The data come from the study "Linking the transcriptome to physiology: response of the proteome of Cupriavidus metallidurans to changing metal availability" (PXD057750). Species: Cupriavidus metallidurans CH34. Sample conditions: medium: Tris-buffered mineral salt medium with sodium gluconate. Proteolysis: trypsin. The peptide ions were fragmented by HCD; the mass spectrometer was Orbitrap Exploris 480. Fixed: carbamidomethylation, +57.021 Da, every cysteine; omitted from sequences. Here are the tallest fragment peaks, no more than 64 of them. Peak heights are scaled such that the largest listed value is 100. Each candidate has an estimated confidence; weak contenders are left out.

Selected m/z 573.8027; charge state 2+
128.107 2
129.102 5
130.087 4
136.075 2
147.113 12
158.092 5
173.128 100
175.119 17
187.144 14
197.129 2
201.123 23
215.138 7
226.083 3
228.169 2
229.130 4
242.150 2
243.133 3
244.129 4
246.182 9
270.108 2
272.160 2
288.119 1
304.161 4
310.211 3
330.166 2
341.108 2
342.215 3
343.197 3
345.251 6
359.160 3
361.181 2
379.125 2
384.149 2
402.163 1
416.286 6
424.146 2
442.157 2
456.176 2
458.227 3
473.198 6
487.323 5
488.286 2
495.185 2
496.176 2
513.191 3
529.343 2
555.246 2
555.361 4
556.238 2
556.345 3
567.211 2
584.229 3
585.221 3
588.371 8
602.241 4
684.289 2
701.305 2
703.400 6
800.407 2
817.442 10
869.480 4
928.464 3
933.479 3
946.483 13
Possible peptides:
1) SLENDTAAVVK (99%)
Mods: none
Chemical formula: C48H83N13O19
Calculated mass: 1145.5928 Da
Error: -1.7 ppm
Explained intensity: 64%
Backbone bonds with an ion: 9 of 10
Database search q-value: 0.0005
Protein match: ABC-type transporter, periplasmic component (Rmet_3518, Q1LHI6)
Species: Cupriavidus metallidurans
Precursor neutral mass: 1145.591 Da
Cleavage: one end was not made by the enzyme
Fragment matches: 129.102 (y1-H2O) | 130.087 (y1-NH3) | 147.113 (y1) | 173.128 (a2) | 201.123 (b2) | 215.138 (int(LE-CO)) | 228.169 (y2-H2O) | 242.150 (int(AAV)) | 243.133 (int(LE)) | 244.129 (int(TAA)) | 246.182 (y2) | 270.108 (int(DTA-H2O)) | 288.119 (int(DTA)) | 330.166 (b3) | 343.197 (y7-H2O++) | 345.251 (y3) | 402.163 (int(NDTA)) | 416.286 (y4) | 487.323 (y5) | 588.371 (y6) | 703.400 (y7) | 800.407 (y8-NH3) | 817.442 (y8) | 928.464 (y9-H2O) | 946.483 (y9)